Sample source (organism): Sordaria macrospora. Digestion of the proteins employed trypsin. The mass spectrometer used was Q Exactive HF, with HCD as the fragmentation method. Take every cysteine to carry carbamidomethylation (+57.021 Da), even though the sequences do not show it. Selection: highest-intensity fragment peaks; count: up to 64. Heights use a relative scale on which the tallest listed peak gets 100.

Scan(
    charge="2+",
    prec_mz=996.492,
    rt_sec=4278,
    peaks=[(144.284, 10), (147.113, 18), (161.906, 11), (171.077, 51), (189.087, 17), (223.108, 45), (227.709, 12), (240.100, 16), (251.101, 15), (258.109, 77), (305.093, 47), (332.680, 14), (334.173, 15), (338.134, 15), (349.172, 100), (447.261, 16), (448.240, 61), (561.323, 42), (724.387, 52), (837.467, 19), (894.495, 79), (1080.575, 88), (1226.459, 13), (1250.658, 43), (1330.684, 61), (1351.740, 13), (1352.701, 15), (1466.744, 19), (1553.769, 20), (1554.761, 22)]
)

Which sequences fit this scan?
STSYSDTGLWGIYLVSDK, probability 99%

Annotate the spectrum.
147.11 (y(1)), 349.17 (y(3)), 448.24 (y(4)), 561.32 (y(5)), 724.39 (y(6)), 837.47 (y(7)), 894.50 (y(8)), 1080.58 (y(9)), 1250.66 (y(11)), 1351.74 (y(12)), 1466.74 (y(13)), 1553.77 (y(14)), 189.09 (b(2)), 171.08 (b(2)-18), 258.11 (b(3)-18), 223.11 (internal SY-28), 251.10 (internal SY), 334.17 (internal GIY), 338.13 (internal SYS), 447.26 (internal GIYL), 1554.76 (y(14) iso1)

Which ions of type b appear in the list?
b2.

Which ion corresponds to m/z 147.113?
The peak at m/z 147.113 is the ion y(1), which here means the last residue (K), charge 1+.